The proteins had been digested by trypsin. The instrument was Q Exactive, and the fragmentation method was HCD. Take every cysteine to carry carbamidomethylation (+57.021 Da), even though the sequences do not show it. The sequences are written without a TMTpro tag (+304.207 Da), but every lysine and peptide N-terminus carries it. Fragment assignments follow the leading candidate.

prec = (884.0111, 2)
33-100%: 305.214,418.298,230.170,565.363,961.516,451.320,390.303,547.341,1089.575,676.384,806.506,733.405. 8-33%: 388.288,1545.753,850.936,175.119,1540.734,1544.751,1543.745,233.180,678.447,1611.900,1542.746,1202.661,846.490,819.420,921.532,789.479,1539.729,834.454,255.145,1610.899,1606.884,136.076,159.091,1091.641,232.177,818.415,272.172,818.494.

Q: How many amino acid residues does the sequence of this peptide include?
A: 10 amino acid residues.

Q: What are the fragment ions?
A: y1 +K 451.320 | y2 +N 565.363 | y3 +I 678.447 | y4 +Q 806.506 | y5 +D 921.532 | y7 +GL 1091.641 | b1 +I 418.298 | b2 +E 547.341 | b3 +E 676.384 | b4 +G 733.405 | b5 +L 846.490 | b6 +D 961.516 | b7 +Q 1089.575 | b8 +I 1202.661 | y4-NH3 789.479 | a1 390.303 | a5 818.494 | tag ion 305.214

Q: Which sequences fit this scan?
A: IEEGLDQINK
ID confidence: 0.99

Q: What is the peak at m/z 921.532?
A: m/z: 921.532 | Ion: y5 | Description: the last 5 residues (DQINK), charge 1+

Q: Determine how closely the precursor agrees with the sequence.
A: Taking 884.0108 as the calculated m/z, the error equals +0.3 ppm.